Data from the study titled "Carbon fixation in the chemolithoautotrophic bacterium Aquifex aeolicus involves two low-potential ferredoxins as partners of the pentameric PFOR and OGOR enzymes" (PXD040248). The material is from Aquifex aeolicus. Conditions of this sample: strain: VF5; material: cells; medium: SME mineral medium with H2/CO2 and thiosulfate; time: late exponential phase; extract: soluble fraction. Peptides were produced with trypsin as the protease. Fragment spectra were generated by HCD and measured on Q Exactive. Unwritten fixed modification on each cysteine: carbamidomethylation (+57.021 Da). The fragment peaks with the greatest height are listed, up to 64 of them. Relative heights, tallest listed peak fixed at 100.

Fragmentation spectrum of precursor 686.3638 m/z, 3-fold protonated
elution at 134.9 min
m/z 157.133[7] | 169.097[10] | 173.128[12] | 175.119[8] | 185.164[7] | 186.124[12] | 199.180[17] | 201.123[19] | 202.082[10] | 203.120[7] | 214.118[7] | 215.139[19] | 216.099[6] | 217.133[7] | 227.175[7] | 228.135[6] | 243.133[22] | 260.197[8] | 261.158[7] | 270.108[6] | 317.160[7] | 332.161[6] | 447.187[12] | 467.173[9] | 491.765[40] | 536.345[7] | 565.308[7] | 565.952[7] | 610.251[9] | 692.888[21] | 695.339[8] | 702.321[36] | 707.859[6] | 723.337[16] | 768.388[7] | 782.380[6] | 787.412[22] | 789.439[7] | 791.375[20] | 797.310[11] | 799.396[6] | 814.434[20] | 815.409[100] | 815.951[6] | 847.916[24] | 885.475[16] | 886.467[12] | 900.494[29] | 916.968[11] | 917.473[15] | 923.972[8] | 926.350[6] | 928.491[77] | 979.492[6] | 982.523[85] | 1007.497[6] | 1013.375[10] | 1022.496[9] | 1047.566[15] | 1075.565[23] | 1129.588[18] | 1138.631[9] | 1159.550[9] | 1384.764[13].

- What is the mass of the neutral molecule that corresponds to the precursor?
  2056.070 Da, the result of (m/z minus 1.00728) times 3.

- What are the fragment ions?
  260.197: y2 +LK, 536.345: y4 +YL, 814.434: y6 +YD, 885.475: y7 +A, 982.523: y8 +P, 491.765: y8²⁺, 1129.588: y9 +F, 702.321: b6, 815.409: b7 +L, 928.491: b8 +I, 1075.565: b9 +F, 787.412: a7, 900.494: a8, 1047.566: a9, 169.097: int. PA, 199.180: int. LI-CO, 227.175: int. LI, 261.158: int. IF, 332.161: int. PAY, 447.187: int. PAYD, 610.251: int. PAYDY, 723.337: int. PAYDYL

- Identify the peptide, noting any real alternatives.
  RMVEEGLIFPAYDYLLK [0.99]

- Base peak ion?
  The peak at m/z 815.409 is assigned to b7, which represents the first 7 residues (RMVEEGL), charge 1+.

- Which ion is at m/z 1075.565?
  The ion b9 gives the peak at m/z 1075.565; it corresponds to the first 9 residues (RMVEEGLIF), charge 1+.

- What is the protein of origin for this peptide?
  Glycine--tRNA ligase alpha subunit (glyQ, O67081), residues 222 to 238.

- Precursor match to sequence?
  Calculation gives m/z 686.3641, hence an error of -0.4 ppm.